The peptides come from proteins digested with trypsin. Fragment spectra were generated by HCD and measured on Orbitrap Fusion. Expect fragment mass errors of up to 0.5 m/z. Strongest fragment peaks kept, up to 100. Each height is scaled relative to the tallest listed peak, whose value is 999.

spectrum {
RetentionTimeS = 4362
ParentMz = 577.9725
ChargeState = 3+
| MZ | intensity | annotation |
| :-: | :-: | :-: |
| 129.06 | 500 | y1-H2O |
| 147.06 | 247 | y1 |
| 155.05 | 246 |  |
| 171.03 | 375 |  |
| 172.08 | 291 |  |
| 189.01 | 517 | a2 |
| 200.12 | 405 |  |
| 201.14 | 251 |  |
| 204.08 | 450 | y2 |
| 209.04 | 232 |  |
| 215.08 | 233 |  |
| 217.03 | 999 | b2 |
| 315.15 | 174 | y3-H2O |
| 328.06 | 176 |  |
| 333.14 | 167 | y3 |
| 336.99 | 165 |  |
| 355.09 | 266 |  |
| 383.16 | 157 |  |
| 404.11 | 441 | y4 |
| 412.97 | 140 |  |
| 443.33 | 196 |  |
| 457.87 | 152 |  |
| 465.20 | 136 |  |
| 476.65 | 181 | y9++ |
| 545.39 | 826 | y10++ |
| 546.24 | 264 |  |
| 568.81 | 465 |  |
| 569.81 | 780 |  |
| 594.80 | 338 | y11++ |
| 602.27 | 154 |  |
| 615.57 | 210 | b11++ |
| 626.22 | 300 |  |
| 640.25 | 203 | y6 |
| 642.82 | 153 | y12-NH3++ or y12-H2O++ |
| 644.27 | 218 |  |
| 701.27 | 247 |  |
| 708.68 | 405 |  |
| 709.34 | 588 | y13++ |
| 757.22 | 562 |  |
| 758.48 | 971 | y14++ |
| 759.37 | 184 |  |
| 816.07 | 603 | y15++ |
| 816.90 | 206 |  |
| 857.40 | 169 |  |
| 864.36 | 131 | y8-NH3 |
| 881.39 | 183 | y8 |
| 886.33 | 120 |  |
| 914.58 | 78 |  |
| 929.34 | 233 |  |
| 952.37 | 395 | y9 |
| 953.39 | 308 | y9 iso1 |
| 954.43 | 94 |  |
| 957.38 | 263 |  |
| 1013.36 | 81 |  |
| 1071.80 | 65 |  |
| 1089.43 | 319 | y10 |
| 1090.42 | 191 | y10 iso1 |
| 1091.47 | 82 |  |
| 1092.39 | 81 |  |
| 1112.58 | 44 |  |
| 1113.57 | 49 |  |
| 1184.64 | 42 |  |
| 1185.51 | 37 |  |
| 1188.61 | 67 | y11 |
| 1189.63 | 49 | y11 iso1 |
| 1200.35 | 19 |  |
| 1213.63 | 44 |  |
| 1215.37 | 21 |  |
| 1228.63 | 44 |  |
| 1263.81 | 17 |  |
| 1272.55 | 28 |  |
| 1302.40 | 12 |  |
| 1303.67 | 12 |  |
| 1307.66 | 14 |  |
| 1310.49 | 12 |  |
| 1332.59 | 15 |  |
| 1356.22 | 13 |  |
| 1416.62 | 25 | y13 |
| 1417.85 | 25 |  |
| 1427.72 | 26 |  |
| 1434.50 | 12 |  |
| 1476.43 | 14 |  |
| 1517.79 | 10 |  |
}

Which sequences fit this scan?
TDVDLVHAQIHVAEGK - confident, 99%